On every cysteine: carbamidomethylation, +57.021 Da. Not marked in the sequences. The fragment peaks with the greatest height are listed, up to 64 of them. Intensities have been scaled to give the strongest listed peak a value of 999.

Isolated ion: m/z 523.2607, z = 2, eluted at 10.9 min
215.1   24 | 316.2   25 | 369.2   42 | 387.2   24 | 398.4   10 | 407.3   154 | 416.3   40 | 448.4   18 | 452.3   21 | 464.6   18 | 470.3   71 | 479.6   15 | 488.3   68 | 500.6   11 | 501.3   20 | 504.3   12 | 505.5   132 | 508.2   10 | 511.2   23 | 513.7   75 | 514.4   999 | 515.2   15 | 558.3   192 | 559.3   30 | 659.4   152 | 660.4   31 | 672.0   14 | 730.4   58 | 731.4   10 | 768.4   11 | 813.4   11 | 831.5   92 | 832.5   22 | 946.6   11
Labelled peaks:
215.1	b2
316.2	b3
369.2	b4-H2O
387.2	b4
407.3	y8-H2O(2+)
416.3	y8(2+)
470.3	b5-H2O
488.3	b5
514.4	p-H2O(2+)
558.3	y5
559.3	y5 isotope
659.4	y6
660.4	y6 isotope
730.4	y7
731.4	y7 isotope
831.5	y8
832.5	y8 isotope
Rank 1: VDTATPANQ[Deamidated]K [60%]; VDTATPAN[Deamidated]QK [35%]

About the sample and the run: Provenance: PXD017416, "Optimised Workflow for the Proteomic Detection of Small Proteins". Source organism: Bacillus subtilis subsp. subtilis str. 168. Conditions of this sample: strain: 168 trp+; material: cells (intracellular proteins); extract: Lys-C digest; method: LTQ Orbitrap Elite, CID. Ions fragmented via CID. Fragment masses are of low resolution, good to about 0.5 m/z.